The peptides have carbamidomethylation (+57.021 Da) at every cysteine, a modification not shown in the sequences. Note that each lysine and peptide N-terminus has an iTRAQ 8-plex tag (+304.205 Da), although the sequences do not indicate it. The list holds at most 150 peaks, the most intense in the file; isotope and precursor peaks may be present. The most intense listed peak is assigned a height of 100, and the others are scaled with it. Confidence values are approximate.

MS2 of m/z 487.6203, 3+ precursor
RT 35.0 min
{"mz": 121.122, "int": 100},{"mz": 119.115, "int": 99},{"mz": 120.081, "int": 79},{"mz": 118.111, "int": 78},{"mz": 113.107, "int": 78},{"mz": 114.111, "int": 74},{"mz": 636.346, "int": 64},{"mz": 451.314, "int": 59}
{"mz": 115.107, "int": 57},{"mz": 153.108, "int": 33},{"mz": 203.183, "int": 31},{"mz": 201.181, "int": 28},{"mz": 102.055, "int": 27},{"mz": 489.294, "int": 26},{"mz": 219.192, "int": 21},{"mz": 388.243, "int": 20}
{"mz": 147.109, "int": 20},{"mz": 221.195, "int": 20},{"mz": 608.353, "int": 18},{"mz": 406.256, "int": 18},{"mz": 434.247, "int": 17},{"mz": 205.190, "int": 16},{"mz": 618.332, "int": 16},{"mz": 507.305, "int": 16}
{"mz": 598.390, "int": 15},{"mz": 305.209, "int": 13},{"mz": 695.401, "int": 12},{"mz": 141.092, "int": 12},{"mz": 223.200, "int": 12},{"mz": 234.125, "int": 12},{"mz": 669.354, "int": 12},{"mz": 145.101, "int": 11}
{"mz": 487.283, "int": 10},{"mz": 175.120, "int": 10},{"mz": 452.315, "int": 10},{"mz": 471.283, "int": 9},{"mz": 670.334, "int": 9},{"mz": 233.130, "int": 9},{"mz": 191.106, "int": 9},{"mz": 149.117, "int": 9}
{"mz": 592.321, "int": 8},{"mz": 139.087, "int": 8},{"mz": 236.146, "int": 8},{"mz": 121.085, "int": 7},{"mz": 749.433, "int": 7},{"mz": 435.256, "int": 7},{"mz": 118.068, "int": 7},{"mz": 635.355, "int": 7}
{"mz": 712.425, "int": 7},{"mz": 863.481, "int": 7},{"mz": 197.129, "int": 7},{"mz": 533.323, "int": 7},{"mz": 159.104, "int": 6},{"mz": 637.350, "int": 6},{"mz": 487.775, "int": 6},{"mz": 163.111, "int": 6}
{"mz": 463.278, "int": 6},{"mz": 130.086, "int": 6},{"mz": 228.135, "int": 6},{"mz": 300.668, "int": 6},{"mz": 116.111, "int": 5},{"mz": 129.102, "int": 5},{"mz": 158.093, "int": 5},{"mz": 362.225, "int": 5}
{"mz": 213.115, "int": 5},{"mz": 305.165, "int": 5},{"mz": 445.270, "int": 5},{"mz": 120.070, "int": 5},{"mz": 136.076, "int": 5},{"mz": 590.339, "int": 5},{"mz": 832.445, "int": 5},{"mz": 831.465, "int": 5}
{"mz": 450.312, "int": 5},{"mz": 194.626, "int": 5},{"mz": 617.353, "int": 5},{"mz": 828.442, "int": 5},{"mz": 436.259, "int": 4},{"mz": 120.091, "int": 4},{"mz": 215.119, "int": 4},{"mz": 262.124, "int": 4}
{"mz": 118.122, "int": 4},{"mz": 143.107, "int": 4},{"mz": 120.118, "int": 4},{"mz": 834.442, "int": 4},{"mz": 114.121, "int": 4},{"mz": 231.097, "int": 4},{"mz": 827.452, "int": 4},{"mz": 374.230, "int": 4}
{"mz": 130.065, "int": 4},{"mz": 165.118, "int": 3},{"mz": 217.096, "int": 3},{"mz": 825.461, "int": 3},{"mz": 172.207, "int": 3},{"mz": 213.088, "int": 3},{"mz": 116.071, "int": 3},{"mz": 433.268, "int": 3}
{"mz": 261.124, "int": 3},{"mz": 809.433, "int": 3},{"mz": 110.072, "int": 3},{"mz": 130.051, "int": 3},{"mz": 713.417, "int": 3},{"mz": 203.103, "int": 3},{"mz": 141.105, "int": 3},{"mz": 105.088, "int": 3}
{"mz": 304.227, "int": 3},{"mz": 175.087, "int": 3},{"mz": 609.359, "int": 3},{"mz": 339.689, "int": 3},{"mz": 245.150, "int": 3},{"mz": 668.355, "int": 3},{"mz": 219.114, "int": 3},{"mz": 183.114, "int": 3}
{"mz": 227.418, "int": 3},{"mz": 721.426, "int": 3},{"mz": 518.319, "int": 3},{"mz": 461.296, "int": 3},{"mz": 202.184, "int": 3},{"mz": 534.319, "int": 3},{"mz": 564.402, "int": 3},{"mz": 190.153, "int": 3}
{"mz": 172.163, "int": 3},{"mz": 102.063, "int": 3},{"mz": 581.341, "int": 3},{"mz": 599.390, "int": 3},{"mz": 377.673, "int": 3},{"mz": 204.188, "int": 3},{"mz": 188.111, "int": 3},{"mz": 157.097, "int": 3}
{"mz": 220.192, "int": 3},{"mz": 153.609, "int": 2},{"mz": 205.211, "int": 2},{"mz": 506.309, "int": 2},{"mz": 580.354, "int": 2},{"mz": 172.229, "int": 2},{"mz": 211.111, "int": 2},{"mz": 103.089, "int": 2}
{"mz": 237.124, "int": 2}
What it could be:
1) TTEINFK - 0.98
PTMs: only the fixed ones | Elemental formula: C52[13C]14H109N15[15N]2O19 | Explained intensity: 52% | Observed mass: 1459.839 Da | Order not fixed by the main ion series: none
Fragment assignments: 102.055 imm E, 113.107 reporter, 114.111 reporter, 114.121 reporter, 115.107 reporter, 116.111 reporter, 118.111 reporter, 118.122 reporter, 119.115 reporter, 120.118 reporter, 121.122 reporter, 305.209 cleaved tag, 406.256 b1, 451.314 y1, 452.315 y1 isotope, 489.294 b2-H2O, 507.305 b2, 598.390 y2, 599.390 y2 isotope, 608.353 a3, 609.359 a3 isotope, 618.332 b3-H2O, 636.346 b3, 637.350 b3 isotope, 695.401 y3-NH3, 712.425 y3, 749.433 b4, 863.481 b5

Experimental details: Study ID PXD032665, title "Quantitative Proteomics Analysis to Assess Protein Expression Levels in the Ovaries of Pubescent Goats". Organism: Capra hircus. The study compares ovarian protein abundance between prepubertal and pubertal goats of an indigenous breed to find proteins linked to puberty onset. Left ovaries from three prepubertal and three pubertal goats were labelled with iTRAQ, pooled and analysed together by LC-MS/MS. The digestion used trypsin. Spectrometer: Q Exactive HF.